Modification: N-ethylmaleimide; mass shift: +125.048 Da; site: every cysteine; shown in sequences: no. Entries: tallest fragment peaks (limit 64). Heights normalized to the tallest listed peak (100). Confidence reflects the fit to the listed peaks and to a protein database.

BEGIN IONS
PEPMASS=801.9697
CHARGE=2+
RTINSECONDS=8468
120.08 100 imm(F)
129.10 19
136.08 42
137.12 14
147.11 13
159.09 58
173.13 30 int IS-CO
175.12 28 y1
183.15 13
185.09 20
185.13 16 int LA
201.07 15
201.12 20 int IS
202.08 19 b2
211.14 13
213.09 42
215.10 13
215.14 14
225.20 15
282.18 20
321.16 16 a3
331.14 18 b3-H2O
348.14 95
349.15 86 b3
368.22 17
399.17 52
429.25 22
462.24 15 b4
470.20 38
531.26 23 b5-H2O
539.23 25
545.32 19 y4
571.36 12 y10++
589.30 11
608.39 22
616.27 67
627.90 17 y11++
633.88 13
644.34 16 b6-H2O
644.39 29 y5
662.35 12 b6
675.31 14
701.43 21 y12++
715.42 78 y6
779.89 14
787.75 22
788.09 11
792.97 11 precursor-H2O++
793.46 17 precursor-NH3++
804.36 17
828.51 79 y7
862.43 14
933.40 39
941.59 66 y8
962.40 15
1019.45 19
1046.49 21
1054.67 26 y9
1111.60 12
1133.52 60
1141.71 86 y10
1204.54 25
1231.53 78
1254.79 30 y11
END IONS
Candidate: NSFISLLLAVQNKR
Match probability: 99%
Competing matches: n/a
Theoretical neutral mass: 1601.9253 Da; Matched intensity: 46%; Cleavages seen: 10 of 13; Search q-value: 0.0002; Source protein: LD08195p (Unc-76, Q9W525); Location: 391-404

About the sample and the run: The material is from Drosophila melanogaster. Conditions of this sample: strain: S2R+; material: cells; silac mix: Hakai knockdown (heavy) vs lacZ control knockdown (light), forward. Enzymatic digestion was performed using trypsin. The instrument was Q Exactive Plus, and the fragmentation method was HCD.